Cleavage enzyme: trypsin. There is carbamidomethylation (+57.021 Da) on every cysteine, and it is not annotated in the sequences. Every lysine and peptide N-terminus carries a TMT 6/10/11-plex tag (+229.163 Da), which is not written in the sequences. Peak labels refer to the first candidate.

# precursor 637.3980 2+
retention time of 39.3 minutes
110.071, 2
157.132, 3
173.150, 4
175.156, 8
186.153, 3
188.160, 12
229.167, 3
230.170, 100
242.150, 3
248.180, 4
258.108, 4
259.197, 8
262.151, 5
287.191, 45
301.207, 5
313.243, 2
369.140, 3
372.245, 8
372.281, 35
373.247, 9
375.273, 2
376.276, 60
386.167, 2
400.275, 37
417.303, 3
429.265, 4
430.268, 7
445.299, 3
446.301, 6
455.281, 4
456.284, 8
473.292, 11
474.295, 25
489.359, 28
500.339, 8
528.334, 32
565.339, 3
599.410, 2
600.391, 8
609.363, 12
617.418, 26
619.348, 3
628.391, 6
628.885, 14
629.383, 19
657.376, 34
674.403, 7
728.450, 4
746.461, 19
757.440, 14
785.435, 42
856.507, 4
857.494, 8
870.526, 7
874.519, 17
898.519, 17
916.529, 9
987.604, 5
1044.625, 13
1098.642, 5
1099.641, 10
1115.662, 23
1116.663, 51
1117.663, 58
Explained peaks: 230.170 -> intact tag | 376.276 -> y1 | 287.191 -> b1 | 785.435 -> b5 | 400.275 -> b2 | 372.281 -> a2 | 657.376 -> b4 | 528.334 -> b3 | 489.359 -> y2 | 617.418 -> y3 | 629.383 -> a4 | 746.461 -> y4 | 898.519 -> b6 | 874.519 -> y5 | 757.440 -> a5 | 628.885 -> precursor-NH3^2+ | 600.391 -> y3-NH3 | 259.197 -> a1 | 500.339 -> a3 | 857.494 -> y5-NH3 | 870.526 -> a6 | 628.391 -> precursor-H2O^2+ | 987.604 -> y6 | 728.450 -> y4-H2O | 258.108 -> QE internal | 856.507 -> y5-H2O | 242.150 -> IQ internal | 386.167 -> QEQ internal | 599.410 -> y3-H2O
Interpretation: GIQEQLK
Confidence: almost certain
Molecular formula: C51[13C]8H102N12[15N]2O16 | Error: +0.6 ppm | Matched intensity: 64% | Bond coverage: 6 of 6 | Stretches of unproven order: none